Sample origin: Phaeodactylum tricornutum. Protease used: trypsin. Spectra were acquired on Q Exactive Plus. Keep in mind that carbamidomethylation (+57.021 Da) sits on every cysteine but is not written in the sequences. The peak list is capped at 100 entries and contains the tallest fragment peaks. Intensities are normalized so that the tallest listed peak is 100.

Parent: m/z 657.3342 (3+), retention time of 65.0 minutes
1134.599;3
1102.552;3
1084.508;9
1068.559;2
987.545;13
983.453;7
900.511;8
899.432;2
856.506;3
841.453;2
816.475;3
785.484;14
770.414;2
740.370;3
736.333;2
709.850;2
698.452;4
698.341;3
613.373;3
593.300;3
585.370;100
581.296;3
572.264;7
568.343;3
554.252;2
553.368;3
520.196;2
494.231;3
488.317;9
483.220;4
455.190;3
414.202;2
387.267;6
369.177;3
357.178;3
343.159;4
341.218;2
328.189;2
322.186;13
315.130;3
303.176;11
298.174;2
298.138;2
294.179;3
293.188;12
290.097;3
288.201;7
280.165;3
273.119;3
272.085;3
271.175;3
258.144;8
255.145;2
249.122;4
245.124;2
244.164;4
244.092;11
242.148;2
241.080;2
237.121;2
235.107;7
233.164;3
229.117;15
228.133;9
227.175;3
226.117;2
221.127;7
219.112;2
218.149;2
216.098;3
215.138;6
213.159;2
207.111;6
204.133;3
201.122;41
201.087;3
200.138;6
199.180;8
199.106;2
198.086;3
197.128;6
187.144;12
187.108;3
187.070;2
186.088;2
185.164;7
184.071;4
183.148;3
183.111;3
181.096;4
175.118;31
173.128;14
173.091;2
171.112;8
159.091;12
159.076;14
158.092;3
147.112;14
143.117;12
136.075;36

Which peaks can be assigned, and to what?
  175.118 y1
  288.201 y2
  387.267 y3
  488.317 y4
  585.370 y5
  293.188 y5(2+)
  698.452 y6
  785.484 y7
  900.511 y8
  987.545 y9
  159.076 b2
  258.144 b3
  572.264 b6
  158.092 y1-17
  271.175 y2-17
  568.343 y5-17
  341.218 y6-17(2+)
  483.220 b5-18
  554.252 b6-18
  143.117 internal AV-28
  171.112 internal AV
  173.128 internal SL-28
  181.096 internal PT-18
  183.111 internal SL-18
  185.164 internal VI-28
  199.106 internal PT
  201.122 internal SL
  207.111 internal AY-28
  213.159 internal VI
  216.098 internal DQ-28
  221.127 internal TF-28
  235.107 internal AY
  244.092 internal DQ
  249.122 internal TF
  272.085 internal SDS-18
  280.165 internal SLP-18
  290.097 internal SDS
  298.174 internal SLP
  315.130 internal DQA
  343.159 internal VDQ
  136.075 immonium Y

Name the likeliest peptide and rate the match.
SAVDQAYTFSDSLPTVIR
Posterior probability: 99%

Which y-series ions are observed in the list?
y1, y2, y3, y4, y5, y6, y7, y8 and y9.